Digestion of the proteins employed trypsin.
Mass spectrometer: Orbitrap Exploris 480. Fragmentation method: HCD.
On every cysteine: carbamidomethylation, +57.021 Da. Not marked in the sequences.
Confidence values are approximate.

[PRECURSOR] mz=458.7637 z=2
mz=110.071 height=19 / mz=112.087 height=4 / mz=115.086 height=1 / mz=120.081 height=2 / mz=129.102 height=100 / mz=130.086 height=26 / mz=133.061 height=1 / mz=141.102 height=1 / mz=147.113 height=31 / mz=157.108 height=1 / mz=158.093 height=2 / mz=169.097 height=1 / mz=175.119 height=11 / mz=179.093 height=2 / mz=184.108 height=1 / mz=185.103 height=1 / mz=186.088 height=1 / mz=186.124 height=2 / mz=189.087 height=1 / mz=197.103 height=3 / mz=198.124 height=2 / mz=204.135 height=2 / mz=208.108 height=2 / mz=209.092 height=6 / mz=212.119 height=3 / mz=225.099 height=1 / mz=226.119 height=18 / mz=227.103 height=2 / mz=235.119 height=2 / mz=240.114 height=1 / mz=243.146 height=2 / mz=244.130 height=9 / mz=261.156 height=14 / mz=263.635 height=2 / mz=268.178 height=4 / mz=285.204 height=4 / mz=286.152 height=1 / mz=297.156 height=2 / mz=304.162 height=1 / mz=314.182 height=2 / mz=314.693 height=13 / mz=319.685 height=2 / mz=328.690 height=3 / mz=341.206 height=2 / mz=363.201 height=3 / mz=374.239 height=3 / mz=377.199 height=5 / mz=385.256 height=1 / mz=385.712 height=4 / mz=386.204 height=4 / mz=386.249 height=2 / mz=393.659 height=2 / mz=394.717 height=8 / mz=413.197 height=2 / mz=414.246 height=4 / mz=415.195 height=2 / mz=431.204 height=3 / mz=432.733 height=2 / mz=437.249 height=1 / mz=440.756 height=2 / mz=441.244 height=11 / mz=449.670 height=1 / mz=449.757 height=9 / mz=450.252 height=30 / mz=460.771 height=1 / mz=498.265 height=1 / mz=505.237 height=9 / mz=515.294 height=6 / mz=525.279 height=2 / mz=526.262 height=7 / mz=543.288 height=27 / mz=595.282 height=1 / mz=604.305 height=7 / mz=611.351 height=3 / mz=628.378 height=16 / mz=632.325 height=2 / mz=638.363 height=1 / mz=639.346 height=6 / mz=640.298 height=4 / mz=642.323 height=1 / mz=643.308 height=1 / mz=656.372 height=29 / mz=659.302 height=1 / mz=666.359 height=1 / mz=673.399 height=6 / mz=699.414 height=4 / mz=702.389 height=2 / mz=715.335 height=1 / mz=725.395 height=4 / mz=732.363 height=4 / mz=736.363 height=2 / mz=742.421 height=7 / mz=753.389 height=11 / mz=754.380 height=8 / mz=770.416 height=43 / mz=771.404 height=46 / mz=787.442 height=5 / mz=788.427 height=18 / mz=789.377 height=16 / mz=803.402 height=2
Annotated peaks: y1 at 147.113 | y2 at 261.156 | y3 at 374.239 | y5 at 632.325 | y6 at 788.427 | y6++ at 394.717 | b2 at 285.204 | b3 at 414.246 | b4 at 543.288 | b5 at 656.372 | b5++ at 328.690 | b6 at 770.416 | b6++ at 385.712 | y1-H2O at 129.102 | y1-NH3 at 130.086 | y2-H2O at 243.146 | y2-NH3 at 244.130 | y6-NH3 at 771.404 | y6-NH3++ at 386.204 | b2-NH3 at 268.178 | b4-H2O at 525.279 | b4-NH3 at 526.262 | b4-NH3++ at 263.635 | b5-H2O at 638.363 | b5-NH3 at 639.346 | b5-H2O++ at 319.685 | b6-NH3 at 753.389 | b6-NH3++ at 377.199 | a3 at 386.249 | a4 at 515.294 | a5 at 628.378 | a6 at 742.421 | prec-H2O++ at 449.757 | prec-NH3++ at 450.252 | RE internal at 286.152 | REE internal at 415.195 | Imm-R-NH3 at 112.087
Best candidate: KREELNK [tentative] / KREEINK [tentative]
Neutral mass: 915.513 Da
Likely also present: KGQVGTGDR, charge 2, m/z 459.24; its peaks: y1 at 175.119 | b2 at 186.124 | b3 at 314.182 | y5 at 505.237 | y6 at 604.305 | y7 at 732.363